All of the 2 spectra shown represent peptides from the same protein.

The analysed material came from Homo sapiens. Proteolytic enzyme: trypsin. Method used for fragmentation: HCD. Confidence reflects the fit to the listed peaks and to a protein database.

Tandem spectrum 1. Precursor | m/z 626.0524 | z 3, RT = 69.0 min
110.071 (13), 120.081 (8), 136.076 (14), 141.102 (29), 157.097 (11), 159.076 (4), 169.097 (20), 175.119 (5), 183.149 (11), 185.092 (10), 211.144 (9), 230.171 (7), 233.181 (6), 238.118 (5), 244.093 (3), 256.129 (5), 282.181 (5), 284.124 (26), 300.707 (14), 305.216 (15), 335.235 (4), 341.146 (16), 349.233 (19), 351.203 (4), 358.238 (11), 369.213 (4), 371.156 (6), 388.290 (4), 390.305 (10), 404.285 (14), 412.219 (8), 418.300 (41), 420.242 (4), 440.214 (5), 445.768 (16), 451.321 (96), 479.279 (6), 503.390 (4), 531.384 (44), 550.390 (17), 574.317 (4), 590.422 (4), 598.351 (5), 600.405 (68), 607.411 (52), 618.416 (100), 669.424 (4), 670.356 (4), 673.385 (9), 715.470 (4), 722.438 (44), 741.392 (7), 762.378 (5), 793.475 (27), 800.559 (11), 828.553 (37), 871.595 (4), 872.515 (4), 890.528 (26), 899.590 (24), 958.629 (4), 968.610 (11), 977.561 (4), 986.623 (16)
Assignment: (tmtpro)-LISPLASPADGVK(tmtpro)
Probability: 0.99
Other candidates: none in contention
Fragment ions: int PA-28 at 141.102 | int GV at 157.097 | int AS at 159.076 | int PA at 169.097 | int PL-28 at 183.149 | int SP at 185.092 | int PL at 211.144 | int ASP-18 at 238.118 | int ADG at 244.093 | int ASP at 256.129 | int PLA at 282.181 | int PAD at 284.124 | intact tag at 305.216 | int PADG at 341.146 | int SPLA at 369.213 | int SPAD at 371.156 | a1 at 390.305 | b1 at 418.300 | int PADGV at 440.214 | y6^2 at 445.768 | y1 at 451.321 | a2 at 503.390 | b2 at 531.384 | y2 at 550.390 | a3 at 590.422 | b3-18 at 600.405 | y3 at 607.411 | b3 at 618.416 | y11^2 at 673.385 | b4 at 715.470 | y4 at 722.438 | y5 at 793.475 | a5 at 800.559 | b5 at 828.553 | a6 at 871.595 | y6-18 at 872.515 | y6 at 890.528 | b6 at 899.590 | a7 at 958.629 | b7-18 at 968.610 | y7 at 977.561 | b7 at 986.623

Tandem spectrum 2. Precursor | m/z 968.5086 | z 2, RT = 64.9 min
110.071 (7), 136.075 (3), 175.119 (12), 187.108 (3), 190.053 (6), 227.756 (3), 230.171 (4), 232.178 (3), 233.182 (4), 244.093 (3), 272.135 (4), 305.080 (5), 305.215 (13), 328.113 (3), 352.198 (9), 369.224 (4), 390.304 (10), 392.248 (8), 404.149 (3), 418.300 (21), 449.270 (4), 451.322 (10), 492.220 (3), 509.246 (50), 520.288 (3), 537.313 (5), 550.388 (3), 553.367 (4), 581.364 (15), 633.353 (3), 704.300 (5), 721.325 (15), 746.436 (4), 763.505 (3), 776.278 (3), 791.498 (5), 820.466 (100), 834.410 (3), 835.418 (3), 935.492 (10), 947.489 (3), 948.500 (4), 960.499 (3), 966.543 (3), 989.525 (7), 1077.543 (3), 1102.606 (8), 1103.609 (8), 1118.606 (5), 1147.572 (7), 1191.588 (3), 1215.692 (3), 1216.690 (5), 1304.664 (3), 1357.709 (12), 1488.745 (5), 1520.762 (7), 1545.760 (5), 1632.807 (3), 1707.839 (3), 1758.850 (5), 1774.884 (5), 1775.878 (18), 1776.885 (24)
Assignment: (tmtpro)-SGPSLNELIPDGYNR
Probability: 0.99
Other candidates: none in contention
Fragment ions: Y immonium at 136.075 | y1 at 175.119 | y2-17 at 272.135 | intact tag at 305.215 | b1 at 392.248 | b2 at 449.270 | y4-17 at 492.220 | y4 at 509.246 | b4 at 633.353 | y6-17 at 704.300 | y6 at 721.325 | b5 at 746.436 | y7 at 834.410 | y7 13C at 835.418 | y8 at 947.489 | b7 at 989.525 | b8 at 1102.606 | b8 13C at 1103.609 | b9 at 1215.692

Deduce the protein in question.
Protein ELYS (AHCTF1, Q8WYP5).